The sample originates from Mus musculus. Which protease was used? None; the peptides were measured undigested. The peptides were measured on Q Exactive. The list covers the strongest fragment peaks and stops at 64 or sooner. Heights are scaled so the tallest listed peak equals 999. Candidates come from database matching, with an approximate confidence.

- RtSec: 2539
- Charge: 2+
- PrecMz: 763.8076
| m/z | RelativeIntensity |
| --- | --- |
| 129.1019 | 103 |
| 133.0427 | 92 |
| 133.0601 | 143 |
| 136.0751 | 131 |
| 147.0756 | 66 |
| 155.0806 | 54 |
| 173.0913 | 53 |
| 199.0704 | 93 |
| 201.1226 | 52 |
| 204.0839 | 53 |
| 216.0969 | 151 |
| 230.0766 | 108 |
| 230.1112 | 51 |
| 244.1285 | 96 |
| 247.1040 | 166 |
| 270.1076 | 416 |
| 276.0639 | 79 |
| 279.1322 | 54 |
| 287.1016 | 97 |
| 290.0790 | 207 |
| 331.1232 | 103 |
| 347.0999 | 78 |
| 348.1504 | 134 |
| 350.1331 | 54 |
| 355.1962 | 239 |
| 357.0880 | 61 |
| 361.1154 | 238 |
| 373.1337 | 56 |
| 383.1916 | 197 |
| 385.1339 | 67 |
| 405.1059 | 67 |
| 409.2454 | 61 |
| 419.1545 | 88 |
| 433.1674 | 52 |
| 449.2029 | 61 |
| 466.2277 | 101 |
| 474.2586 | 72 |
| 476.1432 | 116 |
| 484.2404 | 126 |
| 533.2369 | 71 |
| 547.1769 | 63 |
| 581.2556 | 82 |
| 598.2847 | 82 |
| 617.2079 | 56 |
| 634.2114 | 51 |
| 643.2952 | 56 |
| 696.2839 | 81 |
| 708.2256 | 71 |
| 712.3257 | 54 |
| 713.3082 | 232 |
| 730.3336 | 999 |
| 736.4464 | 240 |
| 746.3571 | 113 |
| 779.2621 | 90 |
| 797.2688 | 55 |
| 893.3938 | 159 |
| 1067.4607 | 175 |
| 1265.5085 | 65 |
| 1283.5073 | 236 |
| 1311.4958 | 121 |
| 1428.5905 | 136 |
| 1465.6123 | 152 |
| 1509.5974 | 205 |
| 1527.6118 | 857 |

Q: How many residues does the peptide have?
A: 14 residues in total.

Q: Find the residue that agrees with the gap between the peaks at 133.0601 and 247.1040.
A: The spacing comes out at 114.0439. That corresponds to asparagine (N), residue mass 114.0429.

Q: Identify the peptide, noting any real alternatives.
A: ADC[+57.0215]EASYPGDITNN (99%)

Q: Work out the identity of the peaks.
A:
133.0427 → Imm-C(cam)
133.0601 → y1
136.0751 → Imm-Y
230.0766 → y2-NH3
247.1040 → y2
270.1076 → int(PGD)
331.1232 → y3-NH3
347.0999 → b3
348.1504 → y3
361.1154 → int(C[+57.0215]EA)
383.1916 → int(PGDI)
405.1059 → int(DC[+57.0215]E)
433.1674 → int(YPGD)
476.1432 → b4
484.2404 → int(PGDIT)
547.1769 → b5
598.2847 → int(PGDITN)
634.2114 → b6
712.3257 → y7-H2O
713.3082 → y7-NH3
730.3336 → y7
779.2621 → b7-H2O
797.2688 → b7
893.3938 → y8

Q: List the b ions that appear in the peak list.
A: b3, b4, b5, b6 and b7.

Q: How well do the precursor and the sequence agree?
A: Theoretical m/z = 763.8068, thus error = +1.0 ppm.

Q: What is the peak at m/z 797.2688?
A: m/z 797.2688 = b7; the first 7 residues (ADCEASY), charge 1+.